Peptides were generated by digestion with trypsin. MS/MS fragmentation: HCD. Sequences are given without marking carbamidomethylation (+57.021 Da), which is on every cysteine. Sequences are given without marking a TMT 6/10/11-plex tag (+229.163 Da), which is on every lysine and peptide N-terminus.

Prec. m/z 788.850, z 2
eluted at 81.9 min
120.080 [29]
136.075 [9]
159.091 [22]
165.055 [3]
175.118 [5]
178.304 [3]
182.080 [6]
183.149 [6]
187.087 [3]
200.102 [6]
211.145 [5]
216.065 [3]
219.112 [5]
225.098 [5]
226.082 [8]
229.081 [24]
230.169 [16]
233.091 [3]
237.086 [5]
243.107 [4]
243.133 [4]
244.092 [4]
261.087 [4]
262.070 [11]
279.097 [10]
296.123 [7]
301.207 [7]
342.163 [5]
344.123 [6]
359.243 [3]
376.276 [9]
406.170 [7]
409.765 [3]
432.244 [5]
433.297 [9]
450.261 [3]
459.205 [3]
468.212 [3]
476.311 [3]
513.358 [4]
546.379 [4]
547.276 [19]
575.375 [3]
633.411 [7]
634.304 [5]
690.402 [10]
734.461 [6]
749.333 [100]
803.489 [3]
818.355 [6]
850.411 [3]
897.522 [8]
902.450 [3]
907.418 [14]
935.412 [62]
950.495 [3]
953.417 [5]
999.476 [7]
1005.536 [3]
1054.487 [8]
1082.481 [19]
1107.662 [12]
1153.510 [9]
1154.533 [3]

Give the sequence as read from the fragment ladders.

Precursor: m/z 788.850; charge: 2+; neutral mass: 1575.685 Da.

b-ion ladder, read starting at the N-terminus, from a single proton (1.007):
b1 301.207: +300.200 = A with the terminal +229.16
b2 432.244: +131.037 = M
b3 547.276: +115.032 = D
b4 634.304: +87.028 = S
b5 749.333: +115.029 = D
b6 935.412: +186.079 = W
b7 1082.481: +147.069 = F
b8 1153.510: +71.029 = A
From the final b ion to the whole peptide (MH+ minus water): 405.17 = residues not identified by this step

What the steps support is AMDSDWFA{405.17}; they leave the rest open.

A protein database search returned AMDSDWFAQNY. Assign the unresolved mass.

405.17: QNY, 405.165 by calculation
Total: 1575.687 Da calculated, 1575.685 Da from the precursor.

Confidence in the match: confident, 99%
Labelled peaks:
| m/z | ion |
|---|---|
| 120.08 | Imm-F |
| 136.08 | Imm-Y |
| 159.09 | Imm-W |
| 182.08 | y1 |
| 200.10 | internal AQ |
| 219.11 | internal FA |
| 230.17 | intact tag |
| 243.11 | internal QN |
| 279.10 | y2-NH3 |
| 296.12 | y2 |
| 301.21 | b1 |
| 406.17 | y3-H2O |
| 432.24 | b2 |
| 547.28 | b3 |
| 634.30 | b4 |
| 749.33 | b5 |
| 907.42 | a6 |
| 935.41 | b6 |
| 1054.49 | a7 |
| 1082.48 | b7 |
| 1153.51 | b8 |